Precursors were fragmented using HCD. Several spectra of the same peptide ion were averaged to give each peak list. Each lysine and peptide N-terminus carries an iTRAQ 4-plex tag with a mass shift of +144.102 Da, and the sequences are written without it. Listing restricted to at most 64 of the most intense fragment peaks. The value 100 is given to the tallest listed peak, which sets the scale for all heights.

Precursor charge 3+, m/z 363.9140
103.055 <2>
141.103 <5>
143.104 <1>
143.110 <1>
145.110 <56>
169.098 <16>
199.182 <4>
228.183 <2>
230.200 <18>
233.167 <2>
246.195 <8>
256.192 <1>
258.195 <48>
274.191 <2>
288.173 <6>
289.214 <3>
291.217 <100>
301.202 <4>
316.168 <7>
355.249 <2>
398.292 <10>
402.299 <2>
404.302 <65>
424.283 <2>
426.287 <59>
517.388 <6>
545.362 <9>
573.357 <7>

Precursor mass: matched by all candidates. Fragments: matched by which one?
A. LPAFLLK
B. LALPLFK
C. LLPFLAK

Choice A, LPAFLLK. b and y ions matched to peaks: 7 for A, 2 for B and 2 for C.

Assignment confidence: 0.99
Annotated peaks: 291.217 y_1, 404.302 y_2, 426.287 b_3, 145.110 cleaved tag, 258.195 b_1, 230.200 a_1, 169.098 int(PA), 398.292 a_3, 545.362 a_4, 573.357 b_4, 316.168 int(PAF), 517.388 y_3, 141.103 int(PA-CO), 274.191 y_1-NH3, 355.249 b_2